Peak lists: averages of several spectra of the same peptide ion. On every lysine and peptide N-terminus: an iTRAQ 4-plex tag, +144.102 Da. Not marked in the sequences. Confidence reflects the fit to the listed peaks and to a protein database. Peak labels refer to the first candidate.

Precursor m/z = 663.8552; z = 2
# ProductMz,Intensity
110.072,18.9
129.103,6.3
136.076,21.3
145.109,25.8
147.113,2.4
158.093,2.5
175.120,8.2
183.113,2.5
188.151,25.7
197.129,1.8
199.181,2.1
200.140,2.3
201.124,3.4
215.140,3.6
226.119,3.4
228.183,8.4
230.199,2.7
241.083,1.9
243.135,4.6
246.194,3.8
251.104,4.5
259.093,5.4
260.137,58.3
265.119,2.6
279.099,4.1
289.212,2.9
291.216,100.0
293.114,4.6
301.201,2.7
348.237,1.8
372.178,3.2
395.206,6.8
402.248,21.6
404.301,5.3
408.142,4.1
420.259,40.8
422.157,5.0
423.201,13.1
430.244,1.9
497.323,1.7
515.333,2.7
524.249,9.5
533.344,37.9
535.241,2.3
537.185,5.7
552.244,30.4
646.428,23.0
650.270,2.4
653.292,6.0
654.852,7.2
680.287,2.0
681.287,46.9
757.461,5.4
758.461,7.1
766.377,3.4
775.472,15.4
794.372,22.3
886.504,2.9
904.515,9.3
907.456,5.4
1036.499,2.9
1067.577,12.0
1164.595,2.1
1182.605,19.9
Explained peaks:
291.22  y1+
420.26  y2+
533.34  y3+
646.43  y4+
775.47  y5+
904.52  y6+
1067.58  y7+
260.14  b1+
423.20  b2+
552.24  b3+
681.29  b4+
794.37  b5+
907.46  b6+
1036.50  b7+
402.25  y2-H2O+
515.33  y3-H2O+
757.46  y5-H2O+
886.50  y6-H2O+
395.21  a2+
524.25  a3+
653.29  a4+
766.38  a5+
654.85  precursor-H2O++
215.14  internal EL-CO
241.08  internal EE-H2O
243.14  internal EL
259.09  internal EE
265.12  internal YE-CO
293.11  internal YE
372.18  internal EEL
422.16  internal YEE
535.24  internal YEEL
136.08  imm. Y
145.11  intact tag
Assignment: DYEELLEK (prob. 0.99)
Chemical formula: C54[13C]6H95N11[15N]2O20
From protein: Merozoite surface protein 1 (MSP1, Q8I0U8)
Position in protein: 508-515
Residues whose order the peaks leave open: none

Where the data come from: Sampled organism(s): Plasmodium falciparum. Spectra were acquired by HCD fragmentation.